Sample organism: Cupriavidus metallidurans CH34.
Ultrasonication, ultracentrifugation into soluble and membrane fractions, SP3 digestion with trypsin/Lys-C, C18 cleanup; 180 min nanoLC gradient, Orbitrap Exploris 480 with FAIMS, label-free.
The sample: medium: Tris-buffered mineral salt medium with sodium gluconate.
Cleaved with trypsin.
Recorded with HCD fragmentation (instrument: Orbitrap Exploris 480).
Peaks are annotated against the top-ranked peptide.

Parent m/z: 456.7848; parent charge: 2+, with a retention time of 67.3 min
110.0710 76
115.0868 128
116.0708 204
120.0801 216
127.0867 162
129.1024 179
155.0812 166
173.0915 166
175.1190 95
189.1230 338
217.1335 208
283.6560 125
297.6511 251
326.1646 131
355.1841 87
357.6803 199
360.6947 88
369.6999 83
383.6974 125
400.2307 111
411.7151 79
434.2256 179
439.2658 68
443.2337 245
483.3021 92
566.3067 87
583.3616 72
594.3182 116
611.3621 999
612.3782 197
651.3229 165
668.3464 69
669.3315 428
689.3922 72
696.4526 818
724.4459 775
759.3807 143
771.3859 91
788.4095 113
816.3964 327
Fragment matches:
189.12: y2 +LG
483.30: b5
611.36: b7 +AG
724.45: b8 +L
696.45: a8
ID: RALAAAGLLG [probable, 90%]
Calculated monoisotopic mass: 911.5553 Da
Precursor mass error: -0.2 ppm
Intensity explained: 37%
Bond coverage: 3 of 9
Source protein: 4-hydroxy-tetrahydrodipicolinate synthase (dapA, Q1LPH2)
Location: 285-294
Organism: Cupriavidus metallidurans
Order taken from the database: R1-A5, A6-G7, L9-G10